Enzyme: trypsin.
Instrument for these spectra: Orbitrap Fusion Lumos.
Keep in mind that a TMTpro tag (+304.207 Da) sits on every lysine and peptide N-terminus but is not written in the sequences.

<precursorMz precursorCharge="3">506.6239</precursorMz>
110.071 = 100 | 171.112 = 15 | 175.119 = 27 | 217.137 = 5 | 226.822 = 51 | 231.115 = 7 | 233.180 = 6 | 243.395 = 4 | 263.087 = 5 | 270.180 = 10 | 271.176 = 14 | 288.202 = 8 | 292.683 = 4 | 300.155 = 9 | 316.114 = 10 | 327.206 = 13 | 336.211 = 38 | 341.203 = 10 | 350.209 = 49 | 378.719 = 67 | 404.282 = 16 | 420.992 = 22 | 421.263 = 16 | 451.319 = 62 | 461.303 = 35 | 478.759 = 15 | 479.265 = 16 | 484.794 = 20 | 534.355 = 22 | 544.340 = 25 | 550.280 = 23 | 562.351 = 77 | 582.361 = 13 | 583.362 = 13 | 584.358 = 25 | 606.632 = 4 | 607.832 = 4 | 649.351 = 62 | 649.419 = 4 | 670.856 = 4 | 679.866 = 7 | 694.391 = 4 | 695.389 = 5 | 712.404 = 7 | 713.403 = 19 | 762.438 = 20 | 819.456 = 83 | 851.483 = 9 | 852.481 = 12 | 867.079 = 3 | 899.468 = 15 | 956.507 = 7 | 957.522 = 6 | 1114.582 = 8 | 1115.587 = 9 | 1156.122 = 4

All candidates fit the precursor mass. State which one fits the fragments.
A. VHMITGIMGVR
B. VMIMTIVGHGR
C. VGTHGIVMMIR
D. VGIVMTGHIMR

C, that is, VGTHGIVMMIR. Count of matched b and y ions: 4 for A, 3 for B, 15 for C and 4 for D.

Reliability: almost certain
Peak identities: 110.07 -> imm H, 171.11 -> int. GI, 175.12 -> y1, 231.12 -> int. VM, 263.09 -> int. MM, 270.18 -> int. GIV, 271.18 -> y2-NH3, 288.20 -> y2, 341.20 -> b4-H2O(2+), 350.21 -> b4(2+), 378.72 -> b5(2+), 404.28 -> b1, 461.30 -> b2, 478.76 -> y8(2+), 479.27 -> y8(2+) iso1, 484.79 -> b7(2+), 534.36 -> a3, 544.34 -> b3-H2O, 550.28 -> y4, 562.35 -> b3, 649.35 -> y5, 762.44 -> y6, 819.46 -> y7, 956.51 -> y8, 1114.58 -> y10, 1115.59 -> y10 iso1